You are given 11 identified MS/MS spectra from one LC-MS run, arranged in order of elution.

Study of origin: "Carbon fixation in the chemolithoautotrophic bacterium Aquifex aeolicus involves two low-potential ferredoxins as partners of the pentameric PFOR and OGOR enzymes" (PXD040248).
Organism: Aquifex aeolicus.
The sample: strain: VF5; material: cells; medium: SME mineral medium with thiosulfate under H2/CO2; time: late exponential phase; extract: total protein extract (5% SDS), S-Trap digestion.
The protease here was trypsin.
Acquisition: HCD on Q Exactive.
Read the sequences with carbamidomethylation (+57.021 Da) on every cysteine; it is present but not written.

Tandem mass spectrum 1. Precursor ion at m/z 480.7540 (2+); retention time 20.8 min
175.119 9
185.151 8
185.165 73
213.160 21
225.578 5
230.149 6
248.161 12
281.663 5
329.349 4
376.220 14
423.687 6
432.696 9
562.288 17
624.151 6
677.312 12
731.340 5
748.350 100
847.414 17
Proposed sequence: IVADGEGATK
Match probability: 0.99
Precursor mass error: +1.1 ppm; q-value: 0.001; Residues whose order the peaks leave open: G5-E6, G7-A8, T9-K10
Marked peaks: 185.165 (a2), 213.160 (b2), 230.149 (y2-H2O), 248.161 (y2), 376.220 (y4), 562.288 (y6), 677.312 (y7), 748.350 (y8), 847.414 (y9)

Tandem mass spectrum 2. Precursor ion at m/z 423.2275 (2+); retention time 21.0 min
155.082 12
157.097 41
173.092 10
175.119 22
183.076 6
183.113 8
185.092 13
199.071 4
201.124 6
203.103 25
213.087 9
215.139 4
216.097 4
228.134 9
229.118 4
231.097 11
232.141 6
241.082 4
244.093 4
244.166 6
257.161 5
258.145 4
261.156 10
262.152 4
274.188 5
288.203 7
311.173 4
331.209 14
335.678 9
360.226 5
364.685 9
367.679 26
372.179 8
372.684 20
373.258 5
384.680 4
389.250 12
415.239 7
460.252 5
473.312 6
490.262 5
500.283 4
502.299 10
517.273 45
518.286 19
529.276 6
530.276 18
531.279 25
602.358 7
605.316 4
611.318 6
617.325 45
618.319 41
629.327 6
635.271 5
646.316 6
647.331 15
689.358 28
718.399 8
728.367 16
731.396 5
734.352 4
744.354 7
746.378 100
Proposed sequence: VGATGEVGR
Match probability: 0.99
Precursor mass error: +0.2 ppm; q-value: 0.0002; Residues whose order the peaks leave open: none
Marked peaks: 155.082 (int. AT-H2O), 157.097 (b2), 173.092 (int. AT), 175.119 (y1), 201.124 (int. EV-CO), 228.134 (b3), 229.118 (int. EV), 232.141 (y2), 311.173 (b4-H2O), 331.209 (y3), 364.685 (y8-H2O(2+)), 460.252 (y4), 517.273 (y5), 618.319 (y6), 689.358 (y7), 728.367 (y8-H2O), 746.378 (y8)

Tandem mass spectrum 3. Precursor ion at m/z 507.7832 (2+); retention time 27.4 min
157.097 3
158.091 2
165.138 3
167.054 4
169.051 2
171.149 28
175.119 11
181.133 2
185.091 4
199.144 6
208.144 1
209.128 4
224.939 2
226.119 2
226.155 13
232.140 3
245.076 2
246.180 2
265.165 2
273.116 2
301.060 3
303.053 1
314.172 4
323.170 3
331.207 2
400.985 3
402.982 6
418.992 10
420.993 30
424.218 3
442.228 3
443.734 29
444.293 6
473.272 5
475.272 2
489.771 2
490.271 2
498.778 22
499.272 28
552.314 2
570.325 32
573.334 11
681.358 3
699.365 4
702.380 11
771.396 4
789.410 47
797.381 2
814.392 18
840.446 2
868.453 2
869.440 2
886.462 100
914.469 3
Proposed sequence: KPSEELVGR
Match probability: 0.99
Precursor mass error: +1.3 ppm; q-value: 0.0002; Residues whose order the peaks leave open: none
Marked peaks: 157.097 (int. VG), 158.091 (y1-NH3), 175.119 (y1), 185.091 (int. PS), 208.144 (b2-H2O), 209.128 (b2-NH3), 226.155 (b2), 232.140 (y2), 331.207 (y3), 424.218 (b4-H2O), 442.228 (b4), 443.734 (y8(2+)), 444.293 (y4), 498.778 (precursor-H2O(2+)), 499.272 (precursor-NH3(2+)), 573.334 (y5), 702.380 (y6), 771.396 (y7-H2O), 789.410 (y7), 840.446 (b8), 868.453 (y8-H2O), 869.440 (y8-NH3), 886.462 (y8)

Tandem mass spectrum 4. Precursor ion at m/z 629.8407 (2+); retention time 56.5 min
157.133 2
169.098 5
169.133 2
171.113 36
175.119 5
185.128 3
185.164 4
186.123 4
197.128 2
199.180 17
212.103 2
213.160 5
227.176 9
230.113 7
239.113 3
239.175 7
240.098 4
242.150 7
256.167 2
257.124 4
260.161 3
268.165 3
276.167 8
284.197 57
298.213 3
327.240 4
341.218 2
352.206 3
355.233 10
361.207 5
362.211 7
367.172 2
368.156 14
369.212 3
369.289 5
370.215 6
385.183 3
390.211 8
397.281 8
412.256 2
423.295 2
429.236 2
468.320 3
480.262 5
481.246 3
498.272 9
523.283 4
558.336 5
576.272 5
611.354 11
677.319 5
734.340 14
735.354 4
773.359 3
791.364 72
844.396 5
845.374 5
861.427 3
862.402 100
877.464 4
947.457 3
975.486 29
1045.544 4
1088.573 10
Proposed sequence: AVLIAGGTAN[Deamidated]NTR
Match probability: 0.90
Precursor mass error: -0.7 ppm; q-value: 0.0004; Residues whose order the peaks leave open: A1-V2, A9-N10
Marked peaks: 157.133 (int. IA-CO), 171.113 (b2), 175.119 (y1), 185.128 (int. IA), 185.164 (int. VL-CO), 199.180 (int. LI-CO), 212.103 (int. GTA-H2O), 213.160 (int. VL), 227.176 (int. LI), 230.113 (int. GTA), 242.150 (int. IAG), 276.167 (y2), 284.197 (b3), 298.213 (int. LIA), 355.233 (int. LIAG), 369.289 (a4), 390.211 (y3), 397.281 (b4), 468.320 (b5), 576.272 (y5), 677.319 (y6), 734.340 (y7), 773.359 (y8-H2O), 791.364 (y8), 844.396 (y9-H2O), 845.374 (y9-NH3), 862.402 (y9), 975.486 (y10), 1088.573 (y11)

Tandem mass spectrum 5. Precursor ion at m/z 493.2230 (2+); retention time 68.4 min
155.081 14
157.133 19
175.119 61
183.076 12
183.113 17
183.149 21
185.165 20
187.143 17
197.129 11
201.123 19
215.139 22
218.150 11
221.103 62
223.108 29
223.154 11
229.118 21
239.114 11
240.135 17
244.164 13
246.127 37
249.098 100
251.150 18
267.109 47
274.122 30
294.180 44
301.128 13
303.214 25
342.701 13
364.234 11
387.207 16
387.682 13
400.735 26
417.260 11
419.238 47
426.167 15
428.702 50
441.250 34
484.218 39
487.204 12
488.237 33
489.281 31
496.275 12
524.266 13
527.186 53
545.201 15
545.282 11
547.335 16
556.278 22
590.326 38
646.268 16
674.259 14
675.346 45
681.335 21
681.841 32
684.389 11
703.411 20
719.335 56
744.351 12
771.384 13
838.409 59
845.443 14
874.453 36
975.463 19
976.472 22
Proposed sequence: EHYDFFK
Match probability: 0.99
Precursor mass error: -2.7 ppm; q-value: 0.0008; Residues whose order the peaks leave open: F6-K7
Marked peaks: 239.114 (a2), 249.098 (b2-H2O), 267.109 (b2), 294.180 (y2), 426.167 (int. YDF), 428.702 (y6(2+)), 441.250 (y3), 484.218 (precursor-H2O(2+)), 527.186 (b4-H2O), 545.201 (b4), 556.278 (y4), 674.259 (b5-H2O), 719.335 (y5)

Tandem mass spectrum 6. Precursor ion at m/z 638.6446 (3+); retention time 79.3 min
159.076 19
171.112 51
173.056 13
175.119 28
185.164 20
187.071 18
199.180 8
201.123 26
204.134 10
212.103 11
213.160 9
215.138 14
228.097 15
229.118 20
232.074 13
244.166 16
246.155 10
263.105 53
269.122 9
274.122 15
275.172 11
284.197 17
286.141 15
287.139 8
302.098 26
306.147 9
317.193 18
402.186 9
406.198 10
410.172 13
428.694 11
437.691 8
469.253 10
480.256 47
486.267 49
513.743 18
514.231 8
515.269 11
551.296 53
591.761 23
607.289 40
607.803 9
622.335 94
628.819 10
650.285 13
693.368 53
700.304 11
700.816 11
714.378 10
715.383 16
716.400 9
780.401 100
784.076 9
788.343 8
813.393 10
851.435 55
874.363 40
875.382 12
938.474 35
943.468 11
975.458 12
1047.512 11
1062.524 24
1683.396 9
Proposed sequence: AVICASTGNTSASAAAYAAR as its M+1 isotope
Match probability: 0.99
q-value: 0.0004; Residues whose order the peaks leave open: A1-V2, C4-A5, S6-T10
Marked peaks: 159.076 (int. AS), 171.112 (b2), 175.119 (y1), 185.164 (int. VI-CO), 213.160 (int. VI), 232.074 (int. CA), 246.155 (y2), 274.122 (int. IC), 284.197 (b3), 306.147 (int. AAY), 317.193 (y3), 480.256 (y4), 515.269 (b5), 551.296 (y5), 622.335 (y6), 693.368 (y7), 780.401 (y8), 851.435 (y9), 938.474 (y10), 975.458 (b10)

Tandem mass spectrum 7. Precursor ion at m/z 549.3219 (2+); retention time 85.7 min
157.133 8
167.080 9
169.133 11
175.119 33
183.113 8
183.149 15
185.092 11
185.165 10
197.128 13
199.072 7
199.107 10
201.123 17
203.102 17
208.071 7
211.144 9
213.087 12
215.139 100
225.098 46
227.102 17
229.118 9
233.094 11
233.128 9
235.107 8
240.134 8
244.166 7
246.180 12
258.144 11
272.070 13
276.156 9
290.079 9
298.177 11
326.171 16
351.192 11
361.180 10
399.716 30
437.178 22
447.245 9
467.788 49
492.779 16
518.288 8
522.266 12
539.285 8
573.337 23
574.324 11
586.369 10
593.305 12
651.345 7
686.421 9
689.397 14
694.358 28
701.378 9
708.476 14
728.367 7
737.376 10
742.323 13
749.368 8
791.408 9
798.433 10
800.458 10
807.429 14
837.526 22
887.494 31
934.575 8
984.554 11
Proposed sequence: LPSNIVLADR
Match probability: 0.99
Precursor mass error: +4.7 ppm; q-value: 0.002; Residues whose order the peaks leave open: V6-L7, A8-D9
Marked peaks: 175.119 (y1), 183.149 (a2), 211.144 (b2), 298.177 (b3), 361.180 (y3), 492.779 (y9(2+)), 573.337 (y5), 686.421 (y6), 800.458 (y7), 887.494 (y8), 984.554 (y9)

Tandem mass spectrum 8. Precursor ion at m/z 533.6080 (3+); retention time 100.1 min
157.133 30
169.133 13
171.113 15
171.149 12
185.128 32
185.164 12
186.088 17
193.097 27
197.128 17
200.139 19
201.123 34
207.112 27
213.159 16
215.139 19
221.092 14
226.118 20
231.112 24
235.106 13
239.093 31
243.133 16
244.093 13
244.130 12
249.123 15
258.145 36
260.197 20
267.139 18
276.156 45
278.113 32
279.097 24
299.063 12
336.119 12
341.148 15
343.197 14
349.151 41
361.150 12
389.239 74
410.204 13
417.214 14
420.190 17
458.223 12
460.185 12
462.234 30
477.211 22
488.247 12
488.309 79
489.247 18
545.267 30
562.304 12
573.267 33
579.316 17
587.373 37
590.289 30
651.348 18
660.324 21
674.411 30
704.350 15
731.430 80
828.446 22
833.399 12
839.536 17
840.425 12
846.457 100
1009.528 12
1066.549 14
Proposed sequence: IAYNAGYDGSVVLEK
Match probability: 0.99
Precursor mass error: +2.1 ppm; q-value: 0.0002; Residues whose order the peaks leave open: I1-A2, Y3-N4, E14-K15
Marked peaks: 157.133 (a2), 185.128 (b2), 185.164 (int. VL-CO), 186.088 (int. NA), 193.097 (int. GY-CO), 207.112 (int. AY-CO), 213.159 (int. VL), 215.139 (int. LE-CO), 221.092 (int. GY), 226.118 (int. GSV-H2O), 235.106 (int. AY), 243.133 (int. LE), 244.130 (int. GSV), 258.145 (y2-H2O), 276.156 (y2), 278.113 (int. YN), 279.097 (int. YD), 336.119 (int. GYD), 343.197 (int. GSVV), 349.151 (int. AYN), 389.239 (y3), 420.190 (int. AYNA), 462.234 (b4), 488.309 (y4), 573.267 (b6-NH3), 587.373 (y5), 590.289 (b6), 674.411 (y6), 731.430 (y7), 828.446 (y8-H2O), 846.457 (y8), 1009.528 (y9), 1066.549 (y10)

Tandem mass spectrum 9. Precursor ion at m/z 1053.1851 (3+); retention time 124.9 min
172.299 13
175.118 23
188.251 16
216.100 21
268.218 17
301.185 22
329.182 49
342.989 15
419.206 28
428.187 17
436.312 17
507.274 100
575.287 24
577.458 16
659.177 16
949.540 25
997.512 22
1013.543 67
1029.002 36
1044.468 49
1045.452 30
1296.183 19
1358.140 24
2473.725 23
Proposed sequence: GSALIDESVEVPKGEYPENEPPVTTVPM[Oxidation]R as its M+1 isotope
Match probability: 0.90
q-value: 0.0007; Residues whose order the peaks leave open: G1-A3, D6-V11, P12-E20, P21-V26, P27-M28
Marked peaks: 175.118 (y1), 216.100 (b3), 301.185 (a4), 329.182 (b4), 419.206 (y3), 507.274 (y9(2+)), 949.540 (y9-CH4SO), 1013.543 (y9), 1029.002 (y18(2+)), 1358.140 (y24(2+))

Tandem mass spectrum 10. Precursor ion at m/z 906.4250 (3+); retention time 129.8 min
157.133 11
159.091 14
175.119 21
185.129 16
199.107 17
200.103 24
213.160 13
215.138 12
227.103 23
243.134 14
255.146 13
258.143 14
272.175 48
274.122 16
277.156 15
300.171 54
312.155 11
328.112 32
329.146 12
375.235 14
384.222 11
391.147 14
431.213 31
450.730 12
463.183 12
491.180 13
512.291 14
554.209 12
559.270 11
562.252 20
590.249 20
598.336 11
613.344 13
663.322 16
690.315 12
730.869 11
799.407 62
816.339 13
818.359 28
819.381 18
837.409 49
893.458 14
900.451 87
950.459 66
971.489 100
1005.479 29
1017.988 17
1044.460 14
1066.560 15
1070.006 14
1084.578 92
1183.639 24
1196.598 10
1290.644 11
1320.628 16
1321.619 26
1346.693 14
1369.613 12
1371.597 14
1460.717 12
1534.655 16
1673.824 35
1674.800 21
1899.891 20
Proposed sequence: WLMMQQPEPDDYVIATGETHTVR
Match probability: 0.99
Precursor mass error: -3.4 ppm; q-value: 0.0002; Residues whose order the peaks leave open: W1-L2, P7-E8, P9-D11, G17-E18, T21-V22
Marked peaks: 157.133 (int. IA-CO), 159.091 (Imm-W), 175.119 (y1), 185.129 (int. IA), 199.107 (int. PE-CO), 213.160 (int. VI), 227.103 (int. PE), 272.175 (a2), 300.171 (b2), 328.112 (int. PDD), 375.235 (y3), 391.147 (int. MMQ), 431.213 (b3), 450.730 (y8(2+)), 491.180 (int. PDDY), 512.291 (y4), 554.209 (int. PEPDD), 562.252 (b4), 590.249 (int. PDDYV), 613.344 (y5), 690.315 (b5), 799.407 (y7), 818.359 (b6), 837.409 (y15(2+)), 900.451 (y8), 950.459 (y17(2+)), 971.489 (y9), 1005.479 (y18-H2O(2+)), 1044.460 (b8), 1066.560 (y10-H2O), 1070.006 (y19-NH3(2+)), 1084.578 (y10), 1183.639 (y11), 1346.693 (y12), 1371.597 (b11), 1534.655 (b12), 1673.824 (y15), 1899.891 (y17)

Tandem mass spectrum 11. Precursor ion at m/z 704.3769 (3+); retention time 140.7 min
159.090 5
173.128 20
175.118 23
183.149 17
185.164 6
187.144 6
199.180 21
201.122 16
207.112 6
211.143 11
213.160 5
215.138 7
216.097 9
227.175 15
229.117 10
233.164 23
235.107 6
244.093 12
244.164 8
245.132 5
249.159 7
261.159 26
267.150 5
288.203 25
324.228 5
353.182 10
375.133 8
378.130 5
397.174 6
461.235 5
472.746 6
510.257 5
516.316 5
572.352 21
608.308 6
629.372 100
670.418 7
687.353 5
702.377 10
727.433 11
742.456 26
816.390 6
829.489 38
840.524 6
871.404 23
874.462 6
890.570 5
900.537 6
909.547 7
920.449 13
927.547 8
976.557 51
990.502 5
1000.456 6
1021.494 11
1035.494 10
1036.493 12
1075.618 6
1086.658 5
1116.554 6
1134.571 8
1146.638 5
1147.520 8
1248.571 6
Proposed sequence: LFLSGTQGCAVFSIGGNLLR as its M+1 isotope
Match probability: 0.90
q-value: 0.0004; Residues whose order the peaks leave open: L1-F2, L3-A10, G16-L18
Marked peaks: 173.128 (int. LS-CO), 175.118 (y1), 199.180 (int. LL-CO), 201.122 (int. LS), 207.112 (int. FS-CO), 227.175 (int. LL), 233.164 (a2), 235.107 (int. FS), 261.159 (b2), 288.203 (y2), 572.352 (y5), 629.372 (y6), 742.456 (y7), 829.489 (y8), 976.557 (y9), 990.502 (y19-NH3(2+)), 1035.494 (b10), 1036.493 (b10 13C), 1075.618 (y10), 1116.554 (b11-H2O)